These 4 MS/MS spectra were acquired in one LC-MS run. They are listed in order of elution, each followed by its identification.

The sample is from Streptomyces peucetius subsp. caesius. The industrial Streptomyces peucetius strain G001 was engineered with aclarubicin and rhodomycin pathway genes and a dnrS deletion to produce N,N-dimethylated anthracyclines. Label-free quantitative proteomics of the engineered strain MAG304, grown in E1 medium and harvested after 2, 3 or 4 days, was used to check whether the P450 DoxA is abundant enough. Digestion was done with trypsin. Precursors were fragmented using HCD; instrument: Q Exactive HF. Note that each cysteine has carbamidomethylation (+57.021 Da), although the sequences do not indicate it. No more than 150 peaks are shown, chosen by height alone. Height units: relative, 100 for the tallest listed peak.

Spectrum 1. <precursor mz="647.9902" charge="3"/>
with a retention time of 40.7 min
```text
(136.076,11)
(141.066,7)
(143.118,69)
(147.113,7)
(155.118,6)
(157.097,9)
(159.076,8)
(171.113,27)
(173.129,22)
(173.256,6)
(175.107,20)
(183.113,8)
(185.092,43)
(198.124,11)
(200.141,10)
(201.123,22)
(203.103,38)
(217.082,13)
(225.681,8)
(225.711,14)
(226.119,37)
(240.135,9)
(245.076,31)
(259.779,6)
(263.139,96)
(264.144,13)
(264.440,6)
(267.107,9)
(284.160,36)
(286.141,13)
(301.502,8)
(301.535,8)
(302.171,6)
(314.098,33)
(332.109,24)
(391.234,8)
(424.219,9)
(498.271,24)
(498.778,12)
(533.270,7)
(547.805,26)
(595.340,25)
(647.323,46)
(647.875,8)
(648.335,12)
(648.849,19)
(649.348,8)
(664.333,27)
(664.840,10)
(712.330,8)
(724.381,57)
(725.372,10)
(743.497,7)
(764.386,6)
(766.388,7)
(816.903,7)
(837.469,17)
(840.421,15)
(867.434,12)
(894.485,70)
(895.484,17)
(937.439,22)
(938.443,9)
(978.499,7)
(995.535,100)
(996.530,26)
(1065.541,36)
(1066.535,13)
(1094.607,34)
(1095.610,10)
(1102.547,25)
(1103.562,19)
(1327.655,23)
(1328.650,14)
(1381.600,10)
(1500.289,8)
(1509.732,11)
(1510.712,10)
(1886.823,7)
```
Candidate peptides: {"AVDESIPQPERDVDKPF": 0.85}
Modified residues: none; Bond coverage: 7 of 16; Taxon: Streptomyces peucetius; Residues the ladder does not order: A1-V2, S5-I6, P7-Q8, P9-D14, P16-F17
Matched peaks:
- y2, 263.139
- a2, 143.118
- internal-DES-H2O, 314.098
- b2, 171.113
- y11++, 664.333
- y9, 1102.547
- internal-DES, 332.109
- y11, 1327.655
- b8, 840.421
- y11 iso1, 1328.650
- b3, 286.141
- y2 iso1, 264.144
- y11++ iso1, 664.840
- y3, 391.234
- internal-PERDVD, 712.330
- y13++, 764.386

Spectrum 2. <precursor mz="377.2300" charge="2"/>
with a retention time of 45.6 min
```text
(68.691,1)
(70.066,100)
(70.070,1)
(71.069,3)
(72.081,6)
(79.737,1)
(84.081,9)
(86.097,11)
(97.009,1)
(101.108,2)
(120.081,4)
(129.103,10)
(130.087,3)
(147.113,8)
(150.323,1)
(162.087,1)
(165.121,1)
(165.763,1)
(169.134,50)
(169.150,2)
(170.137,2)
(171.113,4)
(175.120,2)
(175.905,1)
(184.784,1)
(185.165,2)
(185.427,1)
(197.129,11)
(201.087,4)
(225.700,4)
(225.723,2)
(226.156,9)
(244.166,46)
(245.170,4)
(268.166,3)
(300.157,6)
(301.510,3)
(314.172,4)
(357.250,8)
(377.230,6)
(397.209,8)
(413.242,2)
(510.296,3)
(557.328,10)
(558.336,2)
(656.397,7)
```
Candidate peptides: {"PVAELPK": 0.99}
Modified residues: none; Bond coverage: 6 of 6; Taxon: Streptomyces peucetius; Residues the ladder does not order: none
Matched peaks:
- immonium P, 70.066
- a2, 169.134
- y2, 244.166
- b2, 197.129
- immonium L/I, 86.097
- y5, 557.328
- y1-H2O, 129.103
- immonium K-NH3, 84.081
- y2-H2O, 226.156
- b4, 397.209
- y1, 147.113
- y3, 357.250
- y6, 656.397
- internal-VAE, 300.157
- prec++, 377.230
- immonium V, 72.081
- y2 iso1, 245.170
- internal-AE, 201.087
- internal-AEL, 314.172
- internal-VA, 171.113
- immonium P iso1, 71.069
- b3, 268.166
- y1-NH3, 130.087
- b5, 510.296
- a2 iso1, 170.137
- immonium K, 101.108
- y5 iso1, 558.336
- internal-VAEL, 413.242

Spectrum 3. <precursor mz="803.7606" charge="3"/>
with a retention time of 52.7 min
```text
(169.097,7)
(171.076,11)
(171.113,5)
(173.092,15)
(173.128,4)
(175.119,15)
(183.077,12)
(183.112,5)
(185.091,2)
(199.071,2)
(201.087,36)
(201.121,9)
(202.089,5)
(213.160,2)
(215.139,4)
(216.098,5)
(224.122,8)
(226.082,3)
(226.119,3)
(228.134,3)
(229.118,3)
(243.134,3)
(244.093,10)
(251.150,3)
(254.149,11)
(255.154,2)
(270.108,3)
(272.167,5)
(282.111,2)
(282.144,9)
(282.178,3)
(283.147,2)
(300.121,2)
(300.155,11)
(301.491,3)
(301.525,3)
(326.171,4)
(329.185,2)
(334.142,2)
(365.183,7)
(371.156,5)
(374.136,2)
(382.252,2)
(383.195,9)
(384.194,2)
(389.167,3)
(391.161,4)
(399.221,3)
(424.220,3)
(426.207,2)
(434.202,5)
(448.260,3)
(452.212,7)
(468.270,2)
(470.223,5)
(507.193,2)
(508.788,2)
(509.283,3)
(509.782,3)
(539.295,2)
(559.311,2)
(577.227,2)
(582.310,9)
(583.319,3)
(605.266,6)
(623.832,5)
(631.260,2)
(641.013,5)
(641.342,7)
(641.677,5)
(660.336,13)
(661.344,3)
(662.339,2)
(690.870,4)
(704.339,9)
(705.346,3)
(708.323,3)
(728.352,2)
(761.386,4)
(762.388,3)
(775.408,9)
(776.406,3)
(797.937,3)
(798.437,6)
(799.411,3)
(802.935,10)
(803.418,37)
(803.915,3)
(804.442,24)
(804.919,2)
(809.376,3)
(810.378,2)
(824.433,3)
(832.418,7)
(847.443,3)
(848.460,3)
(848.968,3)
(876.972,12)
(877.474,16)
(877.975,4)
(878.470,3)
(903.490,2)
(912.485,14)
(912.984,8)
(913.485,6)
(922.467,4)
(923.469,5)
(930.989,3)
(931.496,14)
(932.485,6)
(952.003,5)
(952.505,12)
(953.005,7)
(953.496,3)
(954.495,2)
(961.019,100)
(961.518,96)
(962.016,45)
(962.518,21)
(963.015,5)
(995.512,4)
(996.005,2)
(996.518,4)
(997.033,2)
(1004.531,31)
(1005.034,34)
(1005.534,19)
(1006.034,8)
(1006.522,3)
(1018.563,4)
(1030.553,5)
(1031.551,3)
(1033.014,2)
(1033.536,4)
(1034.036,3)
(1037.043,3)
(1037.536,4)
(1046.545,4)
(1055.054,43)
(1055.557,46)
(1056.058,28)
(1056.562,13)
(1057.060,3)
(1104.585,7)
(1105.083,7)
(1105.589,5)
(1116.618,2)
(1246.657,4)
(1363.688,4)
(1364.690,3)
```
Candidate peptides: {"EAVTSPAGTTISAIRELENHGVR via the M+1 peak": 0.99}
Modified residues: none; Bond coverage: 13 of 22; Taxon: Streptomyces peucetius; Residues the ladder does not order: E1-A2, T10-I11, S12-E16, L17-E18, H20-V22
Matched peaks:
- y18++, 961.019
- y18++ iso1, 961.518
- y20++ iso1, 1055.557
- y18++ iso2, 962.016
- y20++, 1055.054
- prec+++, 803.418
- b2, 201.087
- y19++ iso1, 1005.034
- y19++, 1004.531
- y20++ iso2, 1056.058
- y18++ iso3, 962.518
- y19++ iso2, 1005.534
- y16++ iso1, 877.474
- a2, 173.092
- y1, 175.119
- y17++, 912.485
- y20++ iso3, 1056.562
- y16++, 876.972
- y18-NH3++, 952.505
- b2-H2O, 183.077
- b3, 300.155
- internal-EN, 244.093
- internal-VT, 201.121
- b3-H2O, 282.144
- b4-H2O, 383.195
- y5, 582.310
- y19++ iso3, 1006.034
- y17++ iso1, 912.984
- y21++, 1104.585
- internal-PA, 169.097
- y18-NH3++ iso1, 953.005
- y21++ iso1, 1105.083
- y14++ iso1, 798.437
- y17++ iso2, 913.485
- y18-H2O++, 952.003
- b5-H2O, 470.223
- internal-AV, 171.113
- b2 iso1, 202.089
- internal-VT-H2O, 183.112
- internal-EN-CO, 216.098
- y21++ iso2, 1105.589
- y20-NH3++, 1046.545
- y16++ iso2, 877.975
- y12++, 690.870
- internal-VT-CO, 173.128
- internal-TI, 215.139
- y15++, 848.460
- y7, 824.433
- internal-EN-H2O, 226.082
- y16++ iso3, 878.470
- y15++ iso1, 848.968
- y14++, 797.937
- internal-EL, 243.134
- internal-PAG, 226.119
- y4, 468.270
- y17-H2O++, 903.490
- b3-H2O iso1, 283.147
- internal-SP, 185.091

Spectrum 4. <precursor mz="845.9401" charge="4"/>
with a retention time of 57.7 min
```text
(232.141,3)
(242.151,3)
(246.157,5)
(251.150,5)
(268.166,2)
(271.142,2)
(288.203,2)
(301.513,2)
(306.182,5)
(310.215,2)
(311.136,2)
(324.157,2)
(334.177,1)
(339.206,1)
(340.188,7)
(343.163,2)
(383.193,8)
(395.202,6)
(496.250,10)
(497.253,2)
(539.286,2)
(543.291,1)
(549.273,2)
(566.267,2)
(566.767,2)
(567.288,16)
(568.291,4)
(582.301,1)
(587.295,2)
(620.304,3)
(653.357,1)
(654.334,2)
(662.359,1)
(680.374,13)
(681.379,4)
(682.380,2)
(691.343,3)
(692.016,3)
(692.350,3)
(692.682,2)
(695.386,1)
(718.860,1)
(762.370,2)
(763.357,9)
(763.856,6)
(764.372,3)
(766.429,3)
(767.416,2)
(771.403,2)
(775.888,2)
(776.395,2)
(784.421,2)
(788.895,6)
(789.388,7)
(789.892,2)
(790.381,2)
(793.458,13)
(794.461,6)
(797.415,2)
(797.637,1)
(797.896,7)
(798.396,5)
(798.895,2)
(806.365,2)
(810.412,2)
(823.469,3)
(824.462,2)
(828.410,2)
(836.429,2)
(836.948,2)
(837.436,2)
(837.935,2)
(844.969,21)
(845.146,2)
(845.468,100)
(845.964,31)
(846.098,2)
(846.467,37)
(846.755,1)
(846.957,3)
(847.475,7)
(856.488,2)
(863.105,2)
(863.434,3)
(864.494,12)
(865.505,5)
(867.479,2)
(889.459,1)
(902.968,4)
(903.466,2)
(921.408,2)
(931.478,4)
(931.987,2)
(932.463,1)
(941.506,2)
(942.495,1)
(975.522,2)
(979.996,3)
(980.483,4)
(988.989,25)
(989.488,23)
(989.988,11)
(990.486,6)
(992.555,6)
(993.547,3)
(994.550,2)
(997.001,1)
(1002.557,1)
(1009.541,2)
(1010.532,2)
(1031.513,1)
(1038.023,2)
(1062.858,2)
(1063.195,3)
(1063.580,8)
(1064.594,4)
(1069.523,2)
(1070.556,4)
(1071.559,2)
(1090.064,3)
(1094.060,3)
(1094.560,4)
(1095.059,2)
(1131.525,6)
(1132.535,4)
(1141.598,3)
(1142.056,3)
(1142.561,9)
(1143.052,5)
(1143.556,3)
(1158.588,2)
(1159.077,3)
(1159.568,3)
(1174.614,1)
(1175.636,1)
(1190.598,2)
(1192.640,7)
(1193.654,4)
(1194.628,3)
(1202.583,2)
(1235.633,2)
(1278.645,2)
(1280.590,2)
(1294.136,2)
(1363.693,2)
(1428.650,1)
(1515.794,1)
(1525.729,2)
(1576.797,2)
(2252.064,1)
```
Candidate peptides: {"LTADRVDAVEAHGTGTPLGDPIEAQALLATYGR via the M+2 peak": 0.99}
Modified residues: none; Bond coverage: 21 of 32; Residues the ladder does not order: L1-D7, A8-V9, G13-T14, G15-T16, P17-L18, G32-R33
Matched peaks:
- b20++, 988.989
- b20++ iso1, 989.488
- y5, 567.288
- y6, 680.374
- y7, 793.458
- y8, 864.494
- b20++ iso2, 989.988
- y4, 496.250
- y10, 1063.580
- b4-H2O, 383.193
- b16-NH3++, 789.388
- y11, 1192.640
- b16++, 797.896
- internal-PIE, 340.188
- b16-H2O++, 788.895
- y3, 395.202
- b20++ iso3, 990.486
- y9, 992.555
- y7 iso1, 794.461
- b16++ iso1, 798.396
- y8 iso1, 865.505
- b22++ iso1, 1094.560
- b20-NH3++, 980.483
- y6 iso1, 681.379
- y5 iso1, 568.291
- b19++, 931.478
- b18++, 902.968
- b10, 1070.556
- b22++, 1094.060
- b11, 1141.598
- b21+++ iso1, 692.350
- b21+++, 692.016
- y2, 232.141
- b20-H2O++, 979.996
- b7, 771.403
- b18++ iso1, 903.466
- b3-H2O, 268.166
- y6 iso2, 682.380
- b12, 1278.645
- b10 iso1, 1071.559
- b9, 941.506
- y4 iso1, 497.253
- y5-H2O, 549.273
- b19++ iso1, 931.987
- internal-AQA, 271.142
- b16-NH3++ iso1, 789.892
- b22++ iso2, 1095.059
- b21+++ iso2, 692.682
- y9-NH3, 975.522
- b5-H2O, 539.286
- b16++ iso2, 798.895
- b16-H2O, 1576.797
- b23++, 1158.588
- b14++, 718.860
- y6-H2O, 662.359
- y12++, 653.357
- y11-H2O, 1174.614